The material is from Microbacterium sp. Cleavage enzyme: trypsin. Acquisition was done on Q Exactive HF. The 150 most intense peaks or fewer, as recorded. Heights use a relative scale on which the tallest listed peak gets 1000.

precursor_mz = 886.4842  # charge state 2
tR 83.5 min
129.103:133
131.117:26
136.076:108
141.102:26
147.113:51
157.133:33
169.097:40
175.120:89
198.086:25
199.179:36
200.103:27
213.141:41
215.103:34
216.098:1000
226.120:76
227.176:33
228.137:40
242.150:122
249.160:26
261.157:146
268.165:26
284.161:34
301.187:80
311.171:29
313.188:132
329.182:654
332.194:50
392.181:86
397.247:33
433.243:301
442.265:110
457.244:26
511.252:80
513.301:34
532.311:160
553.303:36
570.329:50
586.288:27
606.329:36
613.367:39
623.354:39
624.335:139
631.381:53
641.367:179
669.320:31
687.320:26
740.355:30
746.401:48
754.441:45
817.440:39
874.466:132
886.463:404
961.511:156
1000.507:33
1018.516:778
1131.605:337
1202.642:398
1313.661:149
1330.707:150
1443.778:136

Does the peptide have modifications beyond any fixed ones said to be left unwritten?
None to report.

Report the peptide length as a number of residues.
18 residues in total.

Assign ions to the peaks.
129.103 (y(1)-H2O); 147.113 (y(1)); 198.086 (b(2)-H2O); 199.179 (internal-IL-CO); 200.103 (internal-QA); 215.103 (internal-DV); 216.098 (b(2)); 227.176 (internal-IL); 228.137 (internal-NI); 242.150 (internal-LQ); 261.157 (y(2)); 301.187 (a(3)); 311.171 (b(3)-H2O); 313.188 (internal-LQA); 329.182 (b(3)); 332.194 (y(3)); 433.243 (y(4)); 442.265 (b(4)); 532.311 (y(5)); 553.303 (b(5)-NH3); 570.329 (b(5)); 613.367 (y(6)-H2O); 623.354 (b(6)-H2O); 624.335 (b(6)-NH3); 631.381 (y(6)); 641.367 (b(6)); 746.401 (y(7)); 754.441 (b(7)); 817.440 (y(8)); 874.466 (y(9)); 961.511 (y(10)); 1000.507 (y(11)-H2O); 1018.516 (y(11)); 1131.605 (y(12)); 1202.642 (y(13)); 1313.661 (y(14)-NH3); 1330.707 (y(14)); 1443.778 (y(15))

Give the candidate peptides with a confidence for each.
TNILQAIGSGADVVTANK (very strong)

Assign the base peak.
The peak at m/z 216.098 is assigned to b(2), which represents the first 2 residues (TN), charge 1+.

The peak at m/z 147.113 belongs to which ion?
The ion observed at m/z 147.113 is y(1). It represents the last residue (K), charge 1+.

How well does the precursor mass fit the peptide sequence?
The mass error is +3.5 ppm, as the calculated m/z is 886.4811.

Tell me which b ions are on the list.
b2, b3, b4, b5, b6 and b7.